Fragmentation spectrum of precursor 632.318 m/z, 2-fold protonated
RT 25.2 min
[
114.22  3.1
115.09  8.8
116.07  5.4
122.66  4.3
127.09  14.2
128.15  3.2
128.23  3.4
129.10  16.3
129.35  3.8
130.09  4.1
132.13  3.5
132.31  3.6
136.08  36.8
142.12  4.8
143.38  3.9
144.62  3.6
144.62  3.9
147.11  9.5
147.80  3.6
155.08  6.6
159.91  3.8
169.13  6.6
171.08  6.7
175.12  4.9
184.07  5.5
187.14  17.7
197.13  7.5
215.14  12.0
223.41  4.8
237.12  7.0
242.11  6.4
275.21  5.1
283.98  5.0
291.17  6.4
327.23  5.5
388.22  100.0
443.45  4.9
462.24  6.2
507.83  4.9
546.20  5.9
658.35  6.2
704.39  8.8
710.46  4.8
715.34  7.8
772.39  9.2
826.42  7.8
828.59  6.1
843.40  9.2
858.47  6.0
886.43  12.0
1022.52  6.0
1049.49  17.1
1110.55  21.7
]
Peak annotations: 147.11 = y1+ +K; 291.17 = y3+ +GS; 388.22 = y4+ +P; 658.35 = y7+ +NGV; 772.39 = y8+ +N; 886.43 = y9+ +N; 1049.49 = y10+ +Y; 215.14 = b2+ +LT; 129.10 = y1-H2O+; 130.09 = y1-NH3+; 197.13 = b2-H2O+; 187.14 = a2+; 127.09 = int PG-CO; 155.08 = int PG; 242.11 = int PGS; 136.08 = imm(Y)
Top hit: LTYNNNGVPGSK
Confidence: 0.99
PTMs: none
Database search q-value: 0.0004
From protein: Gingipain domain-containing protein (Fjoh_1556, A5FJM8)
Position in protein: 412-423
Order not fixed by the main ion series: L1-T2, N6-V8, G10-S11

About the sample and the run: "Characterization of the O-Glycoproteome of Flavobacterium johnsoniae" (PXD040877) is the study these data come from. Organism(s): Flavobacterium johnsoniae UW101. Sample details: strain: UW101; extract: SDS-PAGE gel bands, trypsin digest. Digestion was done with trypsin. Which instrument? Orbitrap Fusion Lumos.